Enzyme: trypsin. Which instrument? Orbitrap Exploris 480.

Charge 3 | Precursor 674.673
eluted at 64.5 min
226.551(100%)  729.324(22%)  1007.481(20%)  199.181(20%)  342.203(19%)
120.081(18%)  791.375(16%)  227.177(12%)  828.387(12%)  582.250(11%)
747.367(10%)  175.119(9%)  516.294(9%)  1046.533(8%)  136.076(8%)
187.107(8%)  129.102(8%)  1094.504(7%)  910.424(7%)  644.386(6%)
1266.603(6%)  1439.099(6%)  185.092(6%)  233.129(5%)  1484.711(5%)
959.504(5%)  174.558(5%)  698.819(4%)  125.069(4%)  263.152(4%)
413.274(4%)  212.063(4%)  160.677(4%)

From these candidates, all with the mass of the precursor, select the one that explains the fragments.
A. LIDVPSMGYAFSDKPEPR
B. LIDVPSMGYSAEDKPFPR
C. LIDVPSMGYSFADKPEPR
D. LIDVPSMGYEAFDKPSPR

Selected: B, LIDVPSMGYSAEDKPFPR.

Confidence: 0.99
Fragment annotation: {"y1": 175.119, "y4": 516.294, "y5": 644.386, "y8": 959.504, "y9": 1046.533, "y11": 1266.603, "y13": 1484.711, "y14²⁺": 791.375, "b2": 227.177, "b3": 342.203, "a2": 199.181, "Imm-F": 120.081, "Imm-Y": 136.076}
Likely also present: HDTDLFVVSPYETNVER/3 at m/z 674.33, with b5 582.250, b6 729.324, y6 747.367, b7 828.387, y7 910.424, y8 1007.481